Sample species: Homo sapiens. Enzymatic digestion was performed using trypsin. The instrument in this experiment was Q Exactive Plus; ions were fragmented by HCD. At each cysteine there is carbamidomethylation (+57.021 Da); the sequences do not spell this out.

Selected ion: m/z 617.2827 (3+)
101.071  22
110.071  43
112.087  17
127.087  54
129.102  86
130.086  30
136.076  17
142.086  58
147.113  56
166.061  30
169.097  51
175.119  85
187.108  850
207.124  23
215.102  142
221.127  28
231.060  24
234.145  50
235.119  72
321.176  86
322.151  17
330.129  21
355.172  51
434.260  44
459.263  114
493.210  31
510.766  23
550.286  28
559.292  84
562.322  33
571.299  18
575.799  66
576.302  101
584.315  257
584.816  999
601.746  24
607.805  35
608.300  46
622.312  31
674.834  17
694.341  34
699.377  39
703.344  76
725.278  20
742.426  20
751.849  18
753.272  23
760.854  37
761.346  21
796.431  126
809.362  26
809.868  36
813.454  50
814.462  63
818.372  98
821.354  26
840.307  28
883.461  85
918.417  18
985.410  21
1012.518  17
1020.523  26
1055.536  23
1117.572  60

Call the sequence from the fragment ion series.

The neutral mass of the precursor (m/z 617.2827, 3+) is 1848.826 Da.

y ladder, starting at 19.018 for water plus a proton, read from the C-terminus:
y1 147.113: +128.095 = K
y2 234.145: +87.032 = S
y3 321.176: +87.031 = S
y4 434.260: +113.084 = L/I
y5 562.322: +128.062 = Q
y6 699.377: +137.055 = H
y7 796.431: +97.054 = P
y8 883.461: +87.030 = S
y9 1020.523: +137.062 = H
y10 1117.572: +97.049 = P
Delta (MH+ - last y): 732.26 = an unresolved gap

b-ion series, N-terminus onward, starting at 1.007 (a proton):
b2 215.102: +214.095 = tentatively D + V, order unknown
b3 330.129: +115.027 = D

From b 330.129, y 1117.572 and the neutral mass: 403.14 = an unresolved gap

Partial sequence: <214.095>D<403.14>PHSPHQLSSK. Any L could be I.

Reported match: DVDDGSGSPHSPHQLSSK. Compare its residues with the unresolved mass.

214.095: DV, 214.095 by calculation
403.14: DGSGS, 403.134 by calculation
Whole peptide: calculated 1848.824 Da, measured 1848.826.

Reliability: very strong, 99%
Fragment assignments:
y1 147.113
y2 234.145
y3 321.176
y4 434.260
y5 562.322
y6 699.377
y7 796.431
y8 883.461
y9 1020.523
y9++ 510.766
y10 1117.572
y10++ 559.292
y13++ 674.834
y14++ 703.344
y15++ 760.854
y16++ 818.372
b2 215.102
b3 330.129
y1-H2O 129.102
y1-NH3 130.086
y10-H2O++ 550.286
y12-H2O++ 622.312
y14-H2O++ 694.341
y15-H2O++ 751.849
y16-H2O++ 809.362
a2 187.108
PH-CO internal 207.124
DD internal 231.060
PH internal 235.119
SPH internal 322.151
immonium Q 101.071
immonium H 110.071
y16-H2O++ 13C 809.868